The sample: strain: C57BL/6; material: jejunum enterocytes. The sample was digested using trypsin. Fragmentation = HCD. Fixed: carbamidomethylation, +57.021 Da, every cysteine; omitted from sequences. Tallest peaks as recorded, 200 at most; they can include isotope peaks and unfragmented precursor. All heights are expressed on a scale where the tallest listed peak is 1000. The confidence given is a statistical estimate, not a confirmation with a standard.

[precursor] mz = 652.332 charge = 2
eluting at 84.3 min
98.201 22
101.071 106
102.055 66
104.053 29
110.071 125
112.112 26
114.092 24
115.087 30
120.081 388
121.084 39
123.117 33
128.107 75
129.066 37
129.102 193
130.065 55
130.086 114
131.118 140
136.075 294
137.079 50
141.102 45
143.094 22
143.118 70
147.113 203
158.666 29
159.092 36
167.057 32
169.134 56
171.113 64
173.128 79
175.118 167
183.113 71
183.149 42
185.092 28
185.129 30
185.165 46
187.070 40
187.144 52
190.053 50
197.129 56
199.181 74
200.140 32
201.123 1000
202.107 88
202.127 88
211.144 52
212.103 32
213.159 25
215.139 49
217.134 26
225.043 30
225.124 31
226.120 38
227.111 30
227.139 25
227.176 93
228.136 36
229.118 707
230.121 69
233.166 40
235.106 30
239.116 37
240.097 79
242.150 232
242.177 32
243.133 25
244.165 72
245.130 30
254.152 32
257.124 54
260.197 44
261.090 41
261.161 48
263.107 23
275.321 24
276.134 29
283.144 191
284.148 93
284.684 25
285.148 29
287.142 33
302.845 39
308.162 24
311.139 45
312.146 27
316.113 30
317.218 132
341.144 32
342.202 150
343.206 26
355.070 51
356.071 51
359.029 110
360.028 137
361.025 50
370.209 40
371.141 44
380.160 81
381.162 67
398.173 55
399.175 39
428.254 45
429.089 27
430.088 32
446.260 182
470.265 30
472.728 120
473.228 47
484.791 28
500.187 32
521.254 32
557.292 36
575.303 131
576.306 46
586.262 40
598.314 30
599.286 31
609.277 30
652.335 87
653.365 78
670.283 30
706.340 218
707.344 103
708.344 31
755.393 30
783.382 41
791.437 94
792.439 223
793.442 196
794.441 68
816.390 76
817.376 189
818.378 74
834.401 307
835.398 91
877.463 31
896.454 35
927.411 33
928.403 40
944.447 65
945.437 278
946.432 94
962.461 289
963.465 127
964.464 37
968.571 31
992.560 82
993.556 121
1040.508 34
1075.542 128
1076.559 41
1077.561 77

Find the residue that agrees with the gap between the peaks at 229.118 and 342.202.
Delta = 113.084; match: leucine or isoleucine (L/I) (residue mass 113.084).

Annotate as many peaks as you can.
y(1) = 147.11, y(2) = 260.20, y(3) = 317.22, y(4) = 446.26, y(5) = 575.30, y(6) = 706.34, y(7) = 834.40, y(8) = 962.46, y(9) = 1075.54, b(2) = 229.12, b(3) = 342.20, b(4) = 470.27, b(5) = 598.31, y(1)-H2O = 129.10, y(1)-NH3 = 130.09, y(4)-H2O = 428.25, y(5)-H2O = 557.29, y(7)-H2O = 816.39, y(7)-NH3 = 817.38, y(8)-H2O = 944.45, y(8)-NH3 = 945.44, y(8)-H2O^2+ = 472.73, a(2) = 201.12, precursor^2+ = 652.34, int. GL-CO = 143.12, int. GL = 171.11, int. EG = 187.07, int. LL-CO = 199.18, int. LL = 227.18, int. LQ = 242.15, int. QQ = 257.12, int. ME = 261.09, int. EEG = 316.11, int. LQQ = 370.21, Imm-Q = 101.07, Imm-E = 102.06, Imm-M = 104.05, a(2) isotope = 202.13, b(2) isotope = 230.12, b(3) isotope = 343.21, y(8)-H2O^2+ isotope = 473.23, y(5) isotope = 576.31, y(6) isotope = 707.34, y(6) 2nd isotope = 708.34, y(7)-NH3 isotope = 818.38, y(7) isotope = 835.40, y(8) isotope = 963.47, y(8) 2nd isotope = 964.46

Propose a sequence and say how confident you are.
DLLQQMEEGLK
Confidence: near certain, 99%
Other possibilities: none

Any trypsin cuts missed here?
Missed cleavages: none.

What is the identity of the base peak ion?
The ion a(2) gives the peak at m/z 201.123; it corresponds to the first 2 residues (DL), charge 1+, minus CO.

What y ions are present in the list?
y1, y2, y3, y4, y5, y6, y7, y8 and y9.